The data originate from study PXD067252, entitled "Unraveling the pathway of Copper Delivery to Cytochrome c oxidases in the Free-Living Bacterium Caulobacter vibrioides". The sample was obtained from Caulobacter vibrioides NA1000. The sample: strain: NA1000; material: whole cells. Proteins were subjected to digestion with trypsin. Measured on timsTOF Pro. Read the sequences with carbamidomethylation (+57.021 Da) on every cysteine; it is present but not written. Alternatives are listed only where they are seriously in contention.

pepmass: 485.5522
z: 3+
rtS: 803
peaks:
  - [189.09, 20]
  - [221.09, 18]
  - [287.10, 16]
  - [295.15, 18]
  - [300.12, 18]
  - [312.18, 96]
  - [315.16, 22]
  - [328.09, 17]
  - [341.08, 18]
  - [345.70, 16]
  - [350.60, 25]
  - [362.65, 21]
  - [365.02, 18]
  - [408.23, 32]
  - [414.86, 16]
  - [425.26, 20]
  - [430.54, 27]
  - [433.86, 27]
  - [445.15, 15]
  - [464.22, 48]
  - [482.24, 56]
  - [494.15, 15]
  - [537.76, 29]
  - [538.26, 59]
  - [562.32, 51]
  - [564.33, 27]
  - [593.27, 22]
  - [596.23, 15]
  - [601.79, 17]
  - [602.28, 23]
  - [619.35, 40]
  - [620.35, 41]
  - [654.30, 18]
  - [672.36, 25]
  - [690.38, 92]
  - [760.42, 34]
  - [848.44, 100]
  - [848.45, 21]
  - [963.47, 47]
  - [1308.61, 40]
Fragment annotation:
y(2) +HR 312.18
y(3) +L 425.26
y(4) +H 562.32
y(5) +G 619.35
y(6) +A 690.38
y(6)(2+) 345.70
y(8) +SA 848.44
y(9) +D 963.47
y(9)(2+) 482.24
y(12)(2+) +SEQ 654.30
y(2)-17 295.15
y(3)-17 408.23
y(10)-17(2+) 537.76
y(11)-18(2+) 601.79
y(11)-17(2+) 602.28
b(3)-64 300.12
precursor-64(3+) 464.22
Peptide call: M[+15.9949]SEQDSAAGHLHR
ID confidence: 99%
Mods: oxidation on M1
Elemental formula: C57H91N21O22S
Cleavages seen: 8 of 12
Source protein: Membrane spanning protein (CCNA_00228, A0A0H3C4R7)
Residues: 1-13
Organism: Caulobacter vibrioides
Precursor neutral mass: 1453.635 Da